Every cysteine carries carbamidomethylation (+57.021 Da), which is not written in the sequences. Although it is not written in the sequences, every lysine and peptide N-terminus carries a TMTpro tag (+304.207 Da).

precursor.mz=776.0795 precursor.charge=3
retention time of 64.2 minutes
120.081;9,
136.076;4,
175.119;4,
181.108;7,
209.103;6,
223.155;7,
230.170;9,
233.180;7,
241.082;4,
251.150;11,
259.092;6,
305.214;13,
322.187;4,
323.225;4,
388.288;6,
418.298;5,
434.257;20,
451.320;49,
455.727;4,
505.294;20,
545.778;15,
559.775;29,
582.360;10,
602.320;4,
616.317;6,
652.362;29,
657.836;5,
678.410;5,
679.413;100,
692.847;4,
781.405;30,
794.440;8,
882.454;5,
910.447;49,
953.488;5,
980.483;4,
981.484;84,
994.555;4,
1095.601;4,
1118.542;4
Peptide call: EAFEEAHLTSLDPMK, confident, 99%
PTMs: only the fixed ones
Theoretical neutral mass: 2325.2172 Da
Measured neutral mass: 2325.217 Da
Labelled peaks: 120.081: immonium F, 181.108: internal-AH-CO, 209.103: internal-AH, 223.155: internal-HL-CO, 241.082: internal-EE-H2O, 251.150: internal-HL, 259.092: internal-EE, 305.214: whole tag, 322.187: internal-AHL, 434.257: b1, 451.320: y1, 505.294: b2, 559.775: b7++, 582.360: y2, 616.317: b8++, 652.362: b3, 657.836: b9-H2O++, 679.413: y3, 781.405: b4, 794.440: y4, 882.454: a5, 910.447: b5, 953.488: a6, 981.484: b6, 994.555: y6, 1095.601: y7, 1118.542: b7

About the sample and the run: The biological material was derived from Rattus norvegicus. Experimental condition: material: whole brain. Peptides were produced with trypsin as the protease. Run on Orbitrap Fusion, fragmented with HCD.